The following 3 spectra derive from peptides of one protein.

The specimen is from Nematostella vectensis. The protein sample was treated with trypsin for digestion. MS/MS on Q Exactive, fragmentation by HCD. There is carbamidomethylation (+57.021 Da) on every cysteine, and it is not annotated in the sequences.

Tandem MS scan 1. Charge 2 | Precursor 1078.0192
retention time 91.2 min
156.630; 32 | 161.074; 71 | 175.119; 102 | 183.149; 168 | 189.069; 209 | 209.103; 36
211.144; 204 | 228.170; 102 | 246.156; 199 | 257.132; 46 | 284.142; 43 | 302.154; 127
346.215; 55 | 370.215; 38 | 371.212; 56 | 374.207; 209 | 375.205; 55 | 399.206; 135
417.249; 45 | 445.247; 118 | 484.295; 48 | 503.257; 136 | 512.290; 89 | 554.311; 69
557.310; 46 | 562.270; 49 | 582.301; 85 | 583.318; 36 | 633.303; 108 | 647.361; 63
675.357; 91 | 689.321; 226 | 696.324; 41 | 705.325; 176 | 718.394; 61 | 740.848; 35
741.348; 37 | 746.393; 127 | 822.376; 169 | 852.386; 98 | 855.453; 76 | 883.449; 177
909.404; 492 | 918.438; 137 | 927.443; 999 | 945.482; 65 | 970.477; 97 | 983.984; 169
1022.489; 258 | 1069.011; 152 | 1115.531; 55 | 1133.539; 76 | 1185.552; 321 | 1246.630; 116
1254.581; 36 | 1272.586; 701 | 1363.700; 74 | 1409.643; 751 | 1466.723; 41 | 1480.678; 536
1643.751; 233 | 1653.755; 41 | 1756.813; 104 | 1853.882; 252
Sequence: GMLPLYAHSYLGYGEQEAR - firm
Peak assignments: 927.443 -> y16(2+) | 1409.643 -> y12 | 1272.586 -> y11 | 1480.678 -> y13 | 909.404 -> y8 | 1185.552 -> y10 | 1022.489 -> y9 | 1853.882 -> y16 | 1643.751 -> y14 | 689.321 -> y6 | 189.069 -> b2 | 374.207 -> PLY internal | 211.144 -> LP internal | 246.156 -> y2 | 883.449 -> b8 | 705.325 -> y12(2+) | 983.984 -> y17(2+) | 822.376 -> y14(2+) | 183.149 -> LP-CO internal | 1069.011 -> prec-H2O(2+) | 918.438 -> y16-H2O(2+) | 503.257 -> y4 | 399.206 -> b4 | 746.393 -> b7 | 302.154 -> b3 | 445.247 -> PLYA internal | 1246.630 -> b11 | 1756.813 -> y15 | 175.119 -> y1 | 852.386 -> y7 | 970.477 -> b9 | 675.357 -> b6 | 512.290 -> b5 | 582.301 -> PLYAH internal | 1133.539 -> b10 | 855.453 -> a8 | 161.074 -> a2 | 647.361 -> a6 | 718.394 -> a7 | 371.212 -> a4 | 1115.531 -> b10-H2O | 484.295 -> a5 | 284.142 -> b3-H2O | 1466.723 -> b13 | 696.324 -> y12-H2O(2+) | 741.348 -> y13(2+) iso1 | 209.103 -> AH internal | 1254.581 -> y11-H2O | 740.848 -> y13(2+)

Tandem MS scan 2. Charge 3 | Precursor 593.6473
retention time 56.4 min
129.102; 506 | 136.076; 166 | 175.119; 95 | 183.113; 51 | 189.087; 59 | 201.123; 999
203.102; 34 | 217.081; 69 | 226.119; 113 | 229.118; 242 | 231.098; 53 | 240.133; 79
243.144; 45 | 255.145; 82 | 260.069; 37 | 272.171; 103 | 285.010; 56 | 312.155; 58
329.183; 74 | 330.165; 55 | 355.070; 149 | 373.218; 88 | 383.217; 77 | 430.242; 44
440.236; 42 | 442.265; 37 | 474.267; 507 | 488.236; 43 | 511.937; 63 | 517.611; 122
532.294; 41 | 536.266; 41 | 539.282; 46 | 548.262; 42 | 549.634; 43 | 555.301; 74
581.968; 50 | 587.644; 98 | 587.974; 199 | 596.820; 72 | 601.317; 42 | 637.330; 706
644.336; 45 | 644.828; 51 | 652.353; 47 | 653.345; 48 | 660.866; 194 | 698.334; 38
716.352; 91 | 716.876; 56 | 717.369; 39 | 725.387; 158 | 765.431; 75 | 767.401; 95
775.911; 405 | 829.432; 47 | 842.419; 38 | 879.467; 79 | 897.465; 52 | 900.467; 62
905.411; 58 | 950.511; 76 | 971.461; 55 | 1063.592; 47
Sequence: DLTEKELANKYTTPR - firm
Peak assignments: 201.123 -> a2 | 637.330 -> y5 | 474.267 -> y4 | 775.911 -> y13(2+) | 229.118 -> b2 | 587.974 -> prec-NH3(3+) | 660.866 -> y11(2+) | 136.076 -> Y immonium | 725.387 -> y12(2+) | 517.611 -> y13(3+) | 272.171 -> y2 | 587.644 -> prec-H2O(3+) | 175.119 -> y1 | 767.401 -> y13-NH3(2+) | 716.352 -> b6 | 373.218 -> y3 | 255.145 -> y2-NH3 | 879.467 -> y7 | 383.217 -> y6(2+) | 950.511 -> y8 | 765.431 -> y6 | 555.301 -> y14(3+) | 596.820 -> y10(2+) | 900.467 -> b8 | 312.155 -> b3-H2O | 716.876 -> y12-NH3(2+) | 330.165 -> b3 | 231.098 -> TE internal | 644.828 -> b11-NH3(2+) | 653.345 -> b11(2+) | 652.353 -> y11-NH3(2+) | 1063.592 -> y9 | 829.432 -> b7 | 243.144 -> NK internal | 644.336 -> b11-H2O(2+) | 488.236 -> TEKE internal | 440.236 -> y7(2+) | 532.294 -> y9(2+) | 698.334 -> b6-H2O | 442.265 -> KELA internal | 203.102 -> TT internal

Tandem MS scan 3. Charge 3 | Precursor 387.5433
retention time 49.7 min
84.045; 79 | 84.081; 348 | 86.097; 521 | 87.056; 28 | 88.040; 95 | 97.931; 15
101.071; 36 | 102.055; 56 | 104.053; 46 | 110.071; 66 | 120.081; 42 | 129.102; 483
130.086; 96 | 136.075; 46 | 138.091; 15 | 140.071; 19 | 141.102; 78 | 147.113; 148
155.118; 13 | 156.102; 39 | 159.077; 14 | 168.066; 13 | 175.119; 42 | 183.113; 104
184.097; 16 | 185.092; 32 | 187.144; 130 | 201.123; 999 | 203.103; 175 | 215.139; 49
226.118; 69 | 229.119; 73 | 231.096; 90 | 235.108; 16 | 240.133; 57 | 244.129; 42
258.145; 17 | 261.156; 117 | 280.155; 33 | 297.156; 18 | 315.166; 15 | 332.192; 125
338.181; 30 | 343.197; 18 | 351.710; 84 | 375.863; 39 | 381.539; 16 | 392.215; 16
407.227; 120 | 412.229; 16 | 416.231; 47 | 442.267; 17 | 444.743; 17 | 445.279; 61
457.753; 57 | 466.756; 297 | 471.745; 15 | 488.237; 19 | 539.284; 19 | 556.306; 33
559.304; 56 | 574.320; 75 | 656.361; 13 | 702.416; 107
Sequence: DLTEKELANK - firm
Peak assignments: 201.123 -> a2 | 86.097 -> L/I immonium | 129.102 -> y1-H2O | 84.081 -> K-NH3 immonium | 466.756 -> y8(2+) | 203.103 -> TE-CO internal | 147.113 -> y1 | 187.144 -> LT-CO internal | 332.192 -> y3 | 407.227 -> y7-H2O(2+) | 261.156 -> y2 | 702.416 -> y6 | 130.086 -> y1-NH3 | 88.040 -> a1 | 231.096 -> TE internal | 351.710 -> y6(2+) | 84.045 -> E-H2O immonium | 574.320 -> y5 | 229.119 -> b2 | 445.279 -> y4 | 240.133 -> EK-H2O internal | 457.753 -> y8-H2O(2+) | 102.055 -> E immonium | 215.139 -> LT internal | 416.231 -> y7(2+) | 244.129 -> y2-NH3 | 556.306 -> y5-H2O | 87.056 -> N immonium | 488.237 -> TEKE internal | 343.197 -> y6-NH3(2+) | 258.145 -> EK internal | 442.267 -> KELA internal | 381.539 -> prec-H2O(3+) | 315.166 -> y3-NH3

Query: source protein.
Uncharacterized protein (NEMVEDRAFT_v1g236715, A7RX67).

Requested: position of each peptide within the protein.
GMLPLYAHSYLGYGEQEAR (213-231), DLTEKELANK (349-358), DLTEKELANKYTTPR (349-363).

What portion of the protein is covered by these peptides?
The covered part amounts to 34 of 411 residues (8%).